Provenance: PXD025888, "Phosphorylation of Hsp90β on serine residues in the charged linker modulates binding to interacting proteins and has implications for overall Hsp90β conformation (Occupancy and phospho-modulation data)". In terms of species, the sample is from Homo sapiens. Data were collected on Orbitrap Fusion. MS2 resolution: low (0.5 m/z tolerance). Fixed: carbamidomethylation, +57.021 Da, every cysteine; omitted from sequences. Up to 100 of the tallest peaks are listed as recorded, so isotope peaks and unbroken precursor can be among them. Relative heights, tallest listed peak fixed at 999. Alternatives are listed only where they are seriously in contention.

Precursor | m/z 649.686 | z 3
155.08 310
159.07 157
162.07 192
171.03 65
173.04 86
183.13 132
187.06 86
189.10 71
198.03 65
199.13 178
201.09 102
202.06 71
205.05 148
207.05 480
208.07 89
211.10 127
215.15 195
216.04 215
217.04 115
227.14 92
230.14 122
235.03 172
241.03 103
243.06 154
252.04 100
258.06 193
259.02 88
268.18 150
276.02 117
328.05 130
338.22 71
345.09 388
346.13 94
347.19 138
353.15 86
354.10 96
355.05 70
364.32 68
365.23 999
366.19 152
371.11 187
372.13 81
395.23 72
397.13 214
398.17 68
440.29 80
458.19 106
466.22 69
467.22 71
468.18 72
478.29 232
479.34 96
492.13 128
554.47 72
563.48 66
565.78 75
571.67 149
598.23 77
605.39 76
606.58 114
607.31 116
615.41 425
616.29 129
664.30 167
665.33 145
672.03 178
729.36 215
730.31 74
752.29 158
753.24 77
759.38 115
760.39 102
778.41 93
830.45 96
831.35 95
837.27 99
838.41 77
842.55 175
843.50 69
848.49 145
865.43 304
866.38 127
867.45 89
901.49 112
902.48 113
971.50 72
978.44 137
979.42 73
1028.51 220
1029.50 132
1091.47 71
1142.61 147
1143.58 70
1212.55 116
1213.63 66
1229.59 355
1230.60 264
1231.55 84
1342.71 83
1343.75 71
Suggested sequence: FSQELLSNGELNHLPLK[+8.0142]
Conf.: very strong
Not ruled out: none
Molecular formula: C81[13C]6H139N21[15N]2O27
Calculated mass: 1946.0353 Da
Source protein: Nucleolar transcription factor 1 (UBTF, P17480)
Protein positions: 578-594
Species: Homo sapiens
Precursor neutral mass: 1946.036 Da
Order not shown by the fragments: F1-S2, Q3-E4
What each peak is:
- 155.08: y1
- 268.18: y2
- 365.23: y3
- 183.13: y3(2+)
- 478.29: y4
- 615.41: y5
- 729.36: y6
- 842.55: y7
- 971.50: y8
- 1028.51: y9
- 1142.61: y10
- 1229.59: y11
- 1342.71: y12
- 672.03: y12(2+)
- 235.03: b2
- 492.13: b4
- 605.39: b5
- 347.19: y3-H2O
- 598.23: y5-NH3
- 1212.55: y11-NH3
- 345.09: b3-H2O
- 207.05: a2
- 571.67: y10(2+) or y15(3+)
- 366.19: y3 M+1
- 479.34: y4 M+1
- 616.29: y5 M+1
- 730.31: y6 M+1
- 843.50: y7 M+1
- 1029.50: y9 M+1
- 1143.58: y10 M+1
- 1213.63: y11-NH3 M+1
- 1230.60: y11 M+1
- 1343.75: y12 M+1